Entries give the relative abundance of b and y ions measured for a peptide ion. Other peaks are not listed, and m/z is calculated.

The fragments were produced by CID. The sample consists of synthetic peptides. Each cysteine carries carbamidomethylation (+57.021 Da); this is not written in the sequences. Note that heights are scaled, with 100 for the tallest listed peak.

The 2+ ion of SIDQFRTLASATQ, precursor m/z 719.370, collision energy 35
248.124:25 [y2+], 316.150:1 [b3+], 319.161:10 [y3+]
406.193:24 [y4+], 444.209:2 [b4+], 477.230:21 [y5+]
560.293:3 [b10++], 561.799:2 [y10++], 590.314:8 [y6+]
591.277:5 [b5+], 595.812:6 [b11++], 619.312:9 [y11++]
646.336:44 [b12++], 691.362:9 [y7+], 747.378:12 [b6+]
847.463:11 [y8+], 848.426:12 [b7+], 961.510:55 [b8+]
994.532:7 [y9+], 1032.547:100 [b9+], 1119.579:43 [b10+]
1122.590:3 [y10+], 1190.616:68 [b11+], 1237.617:5 [y11+]
1291.664:43 [b12+]

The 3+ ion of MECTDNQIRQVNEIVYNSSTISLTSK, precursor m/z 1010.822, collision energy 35
324.700:1 [y6++], 335.193:10 [y3+], 375.224:2 [y7++]
418.740:2 [y8++], 421.121:3 [b3+], 448.277:8 [y4+]
519.277:1 [y10++], 522.169:3 [b4+], 535.309:39 [y5+]
600.809:5 [y11++], 637.196:4 [b5+], 638.774:4 [b10++]
648.393:18 [y6+], 650.343:5 [y12++], 688.308:10 [b11++]
706.885:4 [y13++], 745.330:14 [b12++], 749.440:20 [y7+]
751.239:16 [b6+], 771.406:2 [y14++], 809.851:59 [b13++]
828.428:6 [y15++], 836.472:36 [y8+], 866.393:83 [b14++]
879.297:13 [b7+], 915.927:41 [b15++], 923.504:59 [y9+]
941.991:16 [y17++], 992.381:66 [b8+], 997.459:40 [b16++]
1020.042:10 [y18++], 1037.547:59 [y10+], 1054.480:18 [b17++]
1076.584:4 [y19++], 1097.996:30 [b18++], 1140.613:8 [y20++]
1141.512:19 [b19++], 1148.482:7 [b9+], 1192.036:9 [b20++]
1197.635:10 [y21++], 1200.611:100 [y11+], 1248.578:28 [b21++]
1255.148:8 [y22++], 1276.541:4 [b10+], 1292.094:9 [b22++]
1299.679:51 [y12+], 1305.672:6 [y23++], 1348.636:14 [b23++]
1375.609:11 [b11+], 1385.687:2 [y24++], 1399.160:15 [b24++]
1412.763:12 [y13+], 1442.676:6 [b25++], 1489.652:4 [b12+]
1541.806:4 [y14+], 1618.695:4 [b13+], 1655.849:10 [y15+]
1731.779:4 [b14+], 1830.847:3 [b15+]

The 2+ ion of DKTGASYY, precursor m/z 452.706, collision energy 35
182.081:52 [y1+], 244.129:16 [b2+], 345.145:26 [y2+]
362.169:7 [b7++], 395.193:2 [y7++], 402.198:5 [b4+]
432.177:21 [y3+], 473.235:24 [b5+], 503.214:4 [y4+]
560.267:22 [b6+], 661.283:58 [y6+], 723.331:100 [b7+]

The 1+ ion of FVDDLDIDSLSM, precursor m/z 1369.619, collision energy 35
590.282:4 [b5+], 665.317:2 [y6+], 705.309:12 [b6+]
780.344:3 [y7+], 818.393:23 [b7+], 893.428:2 [y8+]
933.420:20 [b8+], 1008.455:1 [y9+], 1020.452:35 [b9+]
1133.536:100 [b10+], 1220.568:63 [b11+], 1222.551:1 [y11+]

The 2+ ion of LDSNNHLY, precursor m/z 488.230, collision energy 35
182.081:21 [y1+], 229.118:41 [b2+], 295.165:7 [y2+]
316.150:4 [b3+], 341.151:1 [b6++], 374.175:5 [y6++]
397.693:18 [b7++], 430.193:4 [b4+], 431.688:2 [y7++]
432.224:8 [y3+], 544.236:2 [b5+], 546.267:9 [y4+]
660.310:10 [y5+], 681.295:9 [b6+], 747.342:100 [y6+]
794.379:22 [b7+], 862.369:25 [y7+]

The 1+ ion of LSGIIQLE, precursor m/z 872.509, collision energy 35
258.145:1 [b3+], 261.145:1 [y2+], 371.229:16 [b4+]
389.203:10 [y3+], 484.313:15 [b5+], 502.287:11 [y4+]
612.372:54 [b6+], 615.371:1 [y5+], 672.393:6 [y6+]
725.456:100 [b7+], 759.425:3 [y7+]

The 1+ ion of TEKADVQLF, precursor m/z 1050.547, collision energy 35
407.229:1 [y3+], 430.230:6 [b4+], 545.257:15 [b5+]
644.325:44 [b6+], 692.361:2 [y6+], 772.384:33 [b7+]
820.456:25 [y7+], 885.468:100 [b8+]

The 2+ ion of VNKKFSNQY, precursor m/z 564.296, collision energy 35
182.081:7 [y1+], 214.119:23 [b2+], 310.140:21 [y2+]
342.214:11 [b3+], 352.708:2 [b6++], 409.730:15 [b7++]
424.183:19 [y3+], 457.740:45 [y7++], 470.309:23 [b4+]
473.759:100 [b8++], 511.215:17 [y4+], 514.762:88 [y8++]
617.377:42 [b5+], 658.283:32 [y5+], 704.409:23 [b6+]
786.378:82 [y6+], 818.452:23 [b7+], 914.473:62 [y7+]
946.510:9 [b8+], 1028.516:4 [y8+]